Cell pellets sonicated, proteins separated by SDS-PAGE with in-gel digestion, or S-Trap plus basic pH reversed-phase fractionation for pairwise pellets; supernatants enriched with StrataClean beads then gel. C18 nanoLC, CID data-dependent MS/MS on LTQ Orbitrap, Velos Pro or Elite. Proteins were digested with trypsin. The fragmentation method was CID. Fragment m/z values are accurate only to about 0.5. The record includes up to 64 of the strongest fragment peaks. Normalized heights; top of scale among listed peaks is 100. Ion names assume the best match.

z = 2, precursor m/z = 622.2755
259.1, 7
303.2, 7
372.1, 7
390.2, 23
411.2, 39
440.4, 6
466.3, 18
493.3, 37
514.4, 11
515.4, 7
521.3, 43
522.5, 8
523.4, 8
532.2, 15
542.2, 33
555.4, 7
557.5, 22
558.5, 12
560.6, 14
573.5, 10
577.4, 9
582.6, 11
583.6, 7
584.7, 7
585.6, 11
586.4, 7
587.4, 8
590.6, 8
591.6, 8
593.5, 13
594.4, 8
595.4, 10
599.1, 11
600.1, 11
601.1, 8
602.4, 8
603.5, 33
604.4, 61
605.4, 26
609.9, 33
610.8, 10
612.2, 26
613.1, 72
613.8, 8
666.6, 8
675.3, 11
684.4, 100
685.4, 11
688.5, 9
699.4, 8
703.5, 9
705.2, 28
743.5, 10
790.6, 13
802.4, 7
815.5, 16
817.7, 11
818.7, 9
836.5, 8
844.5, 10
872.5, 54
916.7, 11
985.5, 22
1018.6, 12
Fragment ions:
  303.2 y3
  390.2 y4
  521.3 y5
  684.4 y6
  815.5 y7
  872.5 y8
  985.5 y9
  493.3 y9 2+
  259.1 b2
  411.2 b4-H2O
  613.1 prec-H2O 2+
  522.5 y5 M+1
  685.4 y6 M+1
Possible sequences: {"EEIGMYMSGAR": "99%"}
Modified residues: none
Error: -0.7 ppm
Matched intensity: 39%
Precursor neutral mass: 1242.536 Da
Stretches of unproven order: G9-R11